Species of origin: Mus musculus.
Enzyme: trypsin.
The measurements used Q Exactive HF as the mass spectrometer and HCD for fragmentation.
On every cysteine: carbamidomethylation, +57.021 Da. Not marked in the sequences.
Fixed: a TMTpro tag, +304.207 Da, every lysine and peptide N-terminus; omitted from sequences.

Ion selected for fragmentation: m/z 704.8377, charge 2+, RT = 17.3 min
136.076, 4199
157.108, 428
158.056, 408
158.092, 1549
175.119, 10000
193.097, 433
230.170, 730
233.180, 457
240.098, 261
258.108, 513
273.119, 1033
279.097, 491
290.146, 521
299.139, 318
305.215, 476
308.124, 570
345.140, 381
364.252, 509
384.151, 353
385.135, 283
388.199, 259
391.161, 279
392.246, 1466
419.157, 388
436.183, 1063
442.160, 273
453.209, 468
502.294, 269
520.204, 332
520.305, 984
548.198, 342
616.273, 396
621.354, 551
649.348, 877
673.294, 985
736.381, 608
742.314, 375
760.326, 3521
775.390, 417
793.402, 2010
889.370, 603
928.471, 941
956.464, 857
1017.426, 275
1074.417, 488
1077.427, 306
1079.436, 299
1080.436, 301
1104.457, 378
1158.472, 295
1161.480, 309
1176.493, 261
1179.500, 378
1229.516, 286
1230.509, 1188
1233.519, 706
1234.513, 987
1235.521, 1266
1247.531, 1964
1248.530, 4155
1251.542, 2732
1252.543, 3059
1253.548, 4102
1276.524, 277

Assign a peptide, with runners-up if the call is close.
SQESGYYDR
Confidence: high

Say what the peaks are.
136.076 [immonium Y], 157.108 [y1-18], 158.092 [y1-17], 175.119 [y1], 240.098 [int. QE-18], 258.108 [int. QE], 273.119 [y2-17], 279.097 [int. YD], 290.146 [y2], 305.215 [whole tag], 308.124 [int. SGY], 345.140 [int. QES], 364.252 [a1], 392.246 [b1], 436.183 [y3-17], 442.160 [int. YYD], 453.209 [y3], 502.294 [b2-18], 520.305 [b2], 616.273 [y4], 621.354 [a3], 649.348 [b3], 673.294 [y5], 736.381 [b4], 742.314 [y6-18], 760.326 [y6], 775.390 [b5-18], 793.402 [b5], 889.370 [y7], 928.471 [a6], 956.464 [b6], 1017.426 [y8]

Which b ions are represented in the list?
b1, b2, b3, b4, b5 and b6.